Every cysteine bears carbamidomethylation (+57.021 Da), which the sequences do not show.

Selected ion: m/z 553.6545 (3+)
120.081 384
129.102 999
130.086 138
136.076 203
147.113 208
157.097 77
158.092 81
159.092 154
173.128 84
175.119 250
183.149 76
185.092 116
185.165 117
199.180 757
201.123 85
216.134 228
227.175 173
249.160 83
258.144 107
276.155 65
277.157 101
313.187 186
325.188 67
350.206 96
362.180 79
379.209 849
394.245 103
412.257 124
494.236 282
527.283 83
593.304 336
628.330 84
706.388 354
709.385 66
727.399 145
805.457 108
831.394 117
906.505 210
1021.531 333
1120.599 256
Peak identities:
m/z 120.081: imm(F)
m/z 157.097: int. PS-CO
m/z 158.092: y1-NH3
m/z 173.128: int. TV-CO
m/z 175.119: y1
m/z 185.092: int. PS
m/z 199.180: a2
m/z 201.123: int. TV
m/z 216.134: int. SK
m/z 227.175: b2
m/z 313.187: int. PSK
m/z 362.180: y3-NH3
m/z 379.209: y3
m/z 412.257: int. PSKV
m/z 494.236: y4
m/z 527.283: int. PSKVD
m/z 593.304: y5
m/z 628.330: int. PSKVDT
m/z 706.388: y6
m/z 805.457: y7
m/z 906.505: y8
m/z 1021.531: y9
m/z 1120.599: y10
Proposed sequence: ILPSKVDTVIVDFGR, probability 0.99
Monoisotopic mass: 1657.9403 Da
Precursor error: +0.8 ppm
Bonds covered: 10 of 14
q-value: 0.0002
Source protein: TrkA domain protein (TDE_0294, Q73QZ9)
Observed mass: 1657.942 Da
Stretches of unproven order: P3-K5, F13-G14

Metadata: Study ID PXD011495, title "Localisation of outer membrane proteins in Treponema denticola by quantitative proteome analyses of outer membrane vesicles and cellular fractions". Derived from Treponema denticola ATCC 35405. Proteins were subjected to digestion with trypsin. The measurements were made on Q Exactive.